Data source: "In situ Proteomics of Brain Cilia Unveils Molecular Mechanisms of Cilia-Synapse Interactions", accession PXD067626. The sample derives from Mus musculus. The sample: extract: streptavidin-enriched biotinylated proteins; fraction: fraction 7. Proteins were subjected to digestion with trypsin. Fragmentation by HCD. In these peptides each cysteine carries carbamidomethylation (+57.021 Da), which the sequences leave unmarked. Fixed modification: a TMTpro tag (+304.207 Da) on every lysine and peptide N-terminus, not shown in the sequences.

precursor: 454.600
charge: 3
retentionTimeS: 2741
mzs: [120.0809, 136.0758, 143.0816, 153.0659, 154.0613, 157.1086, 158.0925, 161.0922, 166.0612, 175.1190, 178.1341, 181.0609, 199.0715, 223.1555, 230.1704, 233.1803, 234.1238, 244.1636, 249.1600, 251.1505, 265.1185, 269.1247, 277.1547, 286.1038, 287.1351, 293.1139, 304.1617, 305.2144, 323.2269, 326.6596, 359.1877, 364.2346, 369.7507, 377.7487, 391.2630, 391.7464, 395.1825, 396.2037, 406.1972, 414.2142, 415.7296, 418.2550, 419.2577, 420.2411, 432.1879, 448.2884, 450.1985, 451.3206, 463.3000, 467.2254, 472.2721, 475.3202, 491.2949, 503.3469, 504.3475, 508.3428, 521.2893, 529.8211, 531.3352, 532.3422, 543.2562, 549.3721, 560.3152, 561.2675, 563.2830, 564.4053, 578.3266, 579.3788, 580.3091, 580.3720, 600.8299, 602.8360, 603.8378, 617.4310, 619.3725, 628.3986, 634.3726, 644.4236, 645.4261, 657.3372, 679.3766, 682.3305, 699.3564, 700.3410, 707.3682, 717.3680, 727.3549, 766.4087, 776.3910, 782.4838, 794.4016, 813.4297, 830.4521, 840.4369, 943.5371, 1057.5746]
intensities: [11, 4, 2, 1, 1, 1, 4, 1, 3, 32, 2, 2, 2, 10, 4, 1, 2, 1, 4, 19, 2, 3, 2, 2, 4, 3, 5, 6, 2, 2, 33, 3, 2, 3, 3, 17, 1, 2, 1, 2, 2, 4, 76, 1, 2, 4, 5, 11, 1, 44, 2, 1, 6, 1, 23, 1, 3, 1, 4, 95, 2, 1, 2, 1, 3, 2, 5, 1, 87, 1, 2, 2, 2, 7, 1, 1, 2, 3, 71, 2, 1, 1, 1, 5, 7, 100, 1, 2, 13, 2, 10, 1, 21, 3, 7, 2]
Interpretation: NILHLYER
Confidence: 99%
Mods: only the fixed ones | Theoretical neutral mass: 1360.7788 Da | Explained intensity: 82% | Bond coverage: 7 of 7 | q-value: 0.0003 | Observed mass: 1360.778 Da | Peptide ends: one end was not made by the enzyme
Marked peaks: 136.0758: imm(Y) | 157.1086: y1-H2O | 158.0925: y1-NH3 | 175.1190: y1 | 223.1555: internal LH-CO | 249.1600: internal LY-CO | 251.1505: internal LH | 265.1185: internal YE-CO | 277.1547: internal LY | 287.1351: y2-NH3 | 293.1139: internal YE | 304.1617: y2 | 305.2144: cleaved tag | 359.1877: y5++ | 364.2346: internal ILH | 391.2630: a1 | 391.7464: b4++ | 406.1972: internal LYE | 414.2142: internal HLY | 415.7296: y6++ | 419.2577: b1 | 448.2884: b5++ | 450.1985: y3-NH3 | 467.2254: y3 | 472.2721: y7++ | 504.3475: a2 | 529.8211: b6++ | 532.3422: b2 | 543.2562: internal HLYE | 563.2830: y4-NH3 | 580.3091: y4 | 617.4310: a3 | 628.3986: b3-NH3 | 645.4261: b3 | 699.3564: y5-H2O | 700.3410: y5-NH3 | 717.3680: y5 | 782.4838: b4 | 813.4297: y6-NH3 | 830.4521: y6 | 943.5371: y7